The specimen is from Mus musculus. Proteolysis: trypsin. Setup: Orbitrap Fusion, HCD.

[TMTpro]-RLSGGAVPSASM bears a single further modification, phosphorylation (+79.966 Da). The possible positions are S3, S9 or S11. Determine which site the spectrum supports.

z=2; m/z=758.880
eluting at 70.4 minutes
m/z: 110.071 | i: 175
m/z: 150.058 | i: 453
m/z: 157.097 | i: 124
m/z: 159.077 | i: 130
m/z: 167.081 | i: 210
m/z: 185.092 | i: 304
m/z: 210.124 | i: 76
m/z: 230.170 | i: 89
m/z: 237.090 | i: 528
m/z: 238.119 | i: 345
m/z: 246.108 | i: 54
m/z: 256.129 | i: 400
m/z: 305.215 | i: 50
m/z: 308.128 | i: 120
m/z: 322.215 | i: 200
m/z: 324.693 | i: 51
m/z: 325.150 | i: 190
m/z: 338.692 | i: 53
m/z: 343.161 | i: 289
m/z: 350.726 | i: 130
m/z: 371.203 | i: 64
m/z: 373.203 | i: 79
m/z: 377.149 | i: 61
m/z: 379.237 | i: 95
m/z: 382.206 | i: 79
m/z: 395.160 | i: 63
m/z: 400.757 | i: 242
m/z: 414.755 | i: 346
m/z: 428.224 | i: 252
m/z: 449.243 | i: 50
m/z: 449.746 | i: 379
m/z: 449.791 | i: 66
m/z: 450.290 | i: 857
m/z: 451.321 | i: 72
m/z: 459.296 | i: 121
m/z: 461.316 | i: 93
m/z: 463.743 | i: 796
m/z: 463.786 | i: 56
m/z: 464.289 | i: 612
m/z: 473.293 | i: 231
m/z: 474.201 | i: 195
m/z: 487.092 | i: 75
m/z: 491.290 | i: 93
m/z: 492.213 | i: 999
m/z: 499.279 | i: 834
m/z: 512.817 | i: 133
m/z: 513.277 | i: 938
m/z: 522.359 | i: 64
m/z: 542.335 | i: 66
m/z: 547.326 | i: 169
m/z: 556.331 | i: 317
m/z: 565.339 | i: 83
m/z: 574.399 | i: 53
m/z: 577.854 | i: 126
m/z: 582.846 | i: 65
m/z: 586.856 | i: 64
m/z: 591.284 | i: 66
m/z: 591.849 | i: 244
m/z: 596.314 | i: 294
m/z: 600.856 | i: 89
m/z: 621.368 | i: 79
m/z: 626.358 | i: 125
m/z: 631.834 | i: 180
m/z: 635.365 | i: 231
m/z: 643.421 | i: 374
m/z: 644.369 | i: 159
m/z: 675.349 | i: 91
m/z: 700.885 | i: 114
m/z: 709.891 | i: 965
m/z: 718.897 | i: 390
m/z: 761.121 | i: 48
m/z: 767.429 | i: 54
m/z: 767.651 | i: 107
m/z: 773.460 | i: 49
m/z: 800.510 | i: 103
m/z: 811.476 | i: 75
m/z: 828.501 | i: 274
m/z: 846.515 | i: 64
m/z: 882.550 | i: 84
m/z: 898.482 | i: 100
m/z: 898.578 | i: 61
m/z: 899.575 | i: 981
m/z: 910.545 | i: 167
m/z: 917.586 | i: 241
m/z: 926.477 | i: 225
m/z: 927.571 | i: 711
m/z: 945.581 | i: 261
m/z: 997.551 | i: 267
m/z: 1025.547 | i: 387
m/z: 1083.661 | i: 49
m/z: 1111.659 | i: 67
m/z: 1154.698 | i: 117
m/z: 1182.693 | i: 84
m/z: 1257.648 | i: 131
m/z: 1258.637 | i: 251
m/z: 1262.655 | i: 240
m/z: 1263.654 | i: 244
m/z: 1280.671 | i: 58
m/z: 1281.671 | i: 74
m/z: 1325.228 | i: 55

Site assignment: S3 ([TMTpro]-RLS[Phospho]GGAVPSASM). The observation of b6^2 at 463.743, y5 at 492.213 and b7^2 at 513.277 is consistent with S3 and inconsistent with S9. Localization to S3 is in line with b6^2 at 463.743, y5 at 492.213 and b7^2 at 513.277; localization to S11 is not.

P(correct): 99%
Peak annotations:
y5	492.213
parent-98^2	709.891
b7^2	513.277
b6^2	463.743
b7-98	927.571
b7-98^2	464.289
y2	237.090
y1	150.058
int(PSA)	256.129
b7	1025.547
b3-98	643.421
b6-98^2	414.755
int(PSA-18)	238.119
b9-98^2	556.331
int(PS)	185.092
b9-18^2	596.314
int(PSAS)	343.161
b6-98	828.501
a7	997.551
b10-18 isotope	1263.654
b10-98^2	591.849
b10-18	1262.655
b11-98^2	635.365
b6	926.477
int(PS-18)	167.081
y5-18	474.201
b10-18^2	631.834
b8-98^2	512.817
int(SA)	159.077
int(PS-28)	157.097
y3	308.128
a6	898.482
b1	461.316
b11-18^2	675.349
b10-98	1182.693
b10 isotope	1281.671
b9-98	1111.659
y6	591.284
y4	395.160
y4-18	377.149
b10	1280.671
int(SAS)	246.108
b2	574.399
whole tag	305.215